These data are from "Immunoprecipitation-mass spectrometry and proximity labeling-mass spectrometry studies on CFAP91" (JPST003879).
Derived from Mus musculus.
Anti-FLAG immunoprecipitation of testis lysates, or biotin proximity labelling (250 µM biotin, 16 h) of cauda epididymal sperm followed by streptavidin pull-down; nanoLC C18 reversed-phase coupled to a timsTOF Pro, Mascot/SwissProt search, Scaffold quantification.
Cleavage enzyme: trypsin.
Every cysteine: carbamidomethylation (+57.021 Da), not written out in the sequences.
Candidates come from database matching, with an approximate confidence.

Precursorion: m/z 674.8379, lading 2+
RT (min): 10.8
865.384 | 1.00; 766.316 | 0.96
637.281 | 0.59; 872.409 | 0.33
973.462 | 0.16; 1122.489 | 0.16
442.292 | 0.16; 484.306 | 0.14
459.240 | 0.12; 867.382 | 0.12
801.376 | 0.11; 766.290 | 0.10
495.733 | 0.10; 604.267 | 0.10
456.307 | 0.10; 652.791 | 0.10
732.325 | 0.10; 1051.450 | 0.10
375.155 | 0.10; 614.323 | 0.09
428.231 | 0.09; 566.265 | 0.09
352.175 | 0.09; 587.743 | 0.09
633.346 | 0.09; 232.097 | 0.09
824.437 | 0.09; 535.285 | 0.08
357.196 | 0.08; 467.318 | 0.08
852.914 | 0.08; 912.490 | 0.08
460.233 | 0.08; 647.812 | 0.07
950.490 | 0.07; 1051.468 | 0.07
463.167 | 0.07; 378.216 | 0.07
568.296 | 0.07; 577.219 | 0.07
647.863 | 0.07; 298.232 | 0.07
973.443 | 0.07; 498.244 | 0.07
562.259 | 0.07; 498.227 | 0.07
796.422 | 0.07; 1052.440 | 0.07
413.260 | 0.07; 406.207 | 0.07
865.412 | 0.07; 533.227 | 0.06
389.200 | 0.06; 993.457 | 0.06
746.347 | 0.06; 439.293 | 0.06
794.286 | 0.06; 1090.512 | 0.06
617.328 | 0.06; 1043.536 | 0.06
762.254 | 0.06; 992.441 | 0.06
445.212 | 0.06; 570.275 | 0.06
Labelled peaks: internal AWV (357.196), y_7-17^2 (375.155), y_6 (637.281), y_7 (766.316), y_8 (865.384), y_9 (1051.468), y_10 (1122.489)
Ranking:
1. LLAWVESSGCAR	very likely, 90%
Calculated monoisotopic mass: 1347.6605 Da; Explained intensity: 38%; Cleavages seen: 5 of 11; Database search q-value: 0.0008; Protein: Proteasome assembly chaperone 2 (Psmg2, Q9EST4); Taxon: Mus musculus